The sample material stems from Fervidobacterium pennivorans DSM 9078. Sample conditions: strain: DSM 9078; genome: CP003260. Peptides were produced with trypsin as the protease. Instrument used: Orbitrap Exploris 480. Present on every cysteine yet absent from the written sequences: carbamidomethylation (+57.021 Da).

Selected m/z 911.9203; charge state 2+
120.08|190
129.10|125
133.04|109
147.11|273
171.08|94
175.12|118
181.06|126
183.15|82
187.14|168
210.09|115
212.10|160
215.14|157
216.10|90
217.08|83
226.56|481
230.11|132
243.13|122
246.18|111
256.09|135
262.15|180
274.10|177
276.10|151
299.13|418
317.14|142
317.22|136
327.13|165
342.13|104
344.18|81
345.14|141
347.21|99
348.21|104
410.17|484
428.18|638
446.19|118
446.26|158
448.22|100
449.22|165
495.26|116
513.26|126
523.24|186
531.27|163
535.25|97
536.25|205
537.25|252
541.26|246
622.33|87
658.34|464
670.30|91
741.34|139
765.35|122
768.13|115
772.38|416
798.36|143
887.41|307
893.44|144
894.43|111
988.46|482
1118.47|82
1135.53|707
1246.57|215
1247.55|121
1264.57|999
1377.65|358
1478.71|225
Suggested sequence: ESGATIEFTDNPDEAVK 99%
Mods: none | Intensity explained: 61% | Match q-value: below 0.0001 | Protein: Ornithine carbamoyltransferase (argF, H9UC34) | Protein positions: 207-223 | Protein's organism: Fervidobacterium pennivorans | Neutral mass: 1821.826 Da
Ion assignments: 120.08 [F immonium], 129.10 [y1-H2O], 147.11 [y1], 187.14 [int(TI-CO)], 212.10 [int(NP)], 215.14 [int(TI)], 216.10 [int(SGA)], 217.08 [b2], 230.11 [int(GAT)], 243.13 [int(IE)], 246.18 [y2], 256.09 [b3-H2O], 274.10 [b3], 317.14 [a4], 317.22 [y3], 327.13 [b4-H2O], 342.13 [int(PDE)], 344.18 [int(TIE)], 345.14 [b4], 428.18 [b5-H2O], 446.19 [b5], 446.26 [y4], 541.26 [b6-H2O], 658.34 [y6], 670.30 [b7-H2O], 772.38 [y7], 887.41 [y8], 988.46 [y9], 1135.53 [y10], 1247.55 [y11-NH3], 1264.57 [y11], 1377.65 [y12], 1478.71 [y13]